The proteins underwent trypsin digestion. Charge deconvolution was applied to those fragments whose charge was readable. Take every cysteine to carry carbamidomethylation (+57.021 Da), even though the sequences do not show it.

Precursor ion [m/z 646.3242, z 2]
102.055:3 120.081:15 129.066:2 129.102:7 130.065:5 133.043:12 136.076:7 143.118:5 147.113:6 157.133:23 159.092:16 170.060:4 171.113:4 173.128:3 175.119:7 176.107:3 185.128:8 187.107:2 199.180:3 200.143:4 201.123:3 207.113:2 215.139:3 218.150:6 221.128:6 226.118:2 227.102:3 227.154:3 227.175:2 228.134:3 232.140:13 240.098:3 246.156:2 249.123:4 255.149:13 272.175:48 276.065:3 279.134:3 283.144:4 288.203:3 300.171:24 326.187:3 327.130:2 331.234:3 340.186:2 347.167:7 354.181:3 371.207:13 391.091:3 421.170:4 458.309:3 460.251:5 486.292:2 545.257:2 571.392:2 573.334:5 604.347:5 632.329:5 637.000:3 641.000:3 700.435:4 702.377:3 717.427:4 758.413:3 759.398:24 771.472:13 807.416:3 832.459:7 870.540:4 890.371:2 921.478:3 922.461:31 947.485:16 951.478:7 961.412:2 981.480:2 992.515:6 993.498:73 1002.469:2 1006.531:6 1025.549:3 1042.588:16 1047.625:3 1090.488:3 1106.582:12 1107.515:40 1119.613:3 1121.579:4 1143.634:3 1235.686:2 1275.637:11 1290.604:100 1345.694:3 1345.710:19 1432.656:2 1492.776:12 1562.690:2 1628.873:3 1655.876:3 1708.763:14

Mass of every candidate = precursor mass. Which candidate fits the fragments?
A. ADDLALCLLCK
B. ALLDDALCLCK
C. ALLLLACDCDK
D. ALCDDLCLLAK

Option D.

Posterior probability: 0.99
Labelled peaks: 129.102 [y1-H2O+], 133.043 [C(cam) immonium], 147.113 [y1+], 157.133 [a2+], 185.128 [b2+], 201.123 [y2-NH3+], 218.150 [y2+], 331.234 [y3+], 545.257 [y9-H2O++], 604.347 [y5+], 717.427 [y6+], 832.459 [y7+], 947.485 [y8+], 961.412 [b8+], 1090.488 [y9-NH3+], 1107.515 [y9+]